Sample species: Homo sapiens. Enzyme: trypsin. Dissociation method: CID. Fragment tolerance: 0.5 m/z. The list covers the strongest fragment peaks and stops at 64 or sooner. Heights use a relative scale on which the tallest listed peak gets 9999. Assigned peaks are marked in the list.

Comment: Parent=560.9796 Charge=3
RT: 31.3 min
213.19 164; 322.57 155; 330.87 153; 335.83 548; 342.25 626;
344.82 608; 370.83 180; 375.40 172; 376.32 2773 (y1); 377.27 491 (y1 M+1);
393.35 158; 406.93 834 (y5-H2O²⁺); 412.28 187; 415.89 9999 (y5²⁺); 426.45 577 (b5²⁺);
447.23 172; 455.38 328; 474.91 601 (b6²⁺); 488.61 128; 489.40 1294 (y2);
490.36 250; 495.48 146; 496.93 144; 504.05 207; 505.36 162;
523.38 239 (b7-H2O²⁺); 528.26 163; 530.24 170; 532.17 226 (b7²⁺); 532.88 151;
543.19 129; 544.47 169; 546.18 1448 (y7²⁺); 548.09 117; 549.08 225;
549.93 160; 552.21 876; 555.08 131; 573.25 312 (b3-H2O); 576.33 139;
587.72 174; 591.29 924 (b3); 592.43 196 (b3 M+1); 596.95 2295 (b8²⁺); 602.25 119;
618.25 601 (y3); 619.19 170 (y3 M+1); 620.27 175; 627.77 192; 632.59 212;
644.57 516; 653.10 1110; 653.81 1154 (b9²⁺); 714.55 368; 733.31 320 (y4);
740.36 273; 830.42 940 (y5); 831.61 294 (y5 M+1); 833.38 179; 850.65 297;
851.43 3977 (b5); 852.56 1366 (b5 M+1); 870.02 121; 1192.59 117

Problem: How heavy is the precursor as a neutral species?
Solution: 1679.917 Da [(m/z − 1.00728) × 3].

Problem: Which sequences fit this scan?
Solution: (tmt)-YPTPYPDELK(tmt)
Conf.: 0.98

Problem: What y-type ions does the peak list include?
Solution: y1, y2, y3, y4, y5 and y7.

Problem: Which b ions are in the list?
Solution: b3, b5, b6, b7, b8 and b9.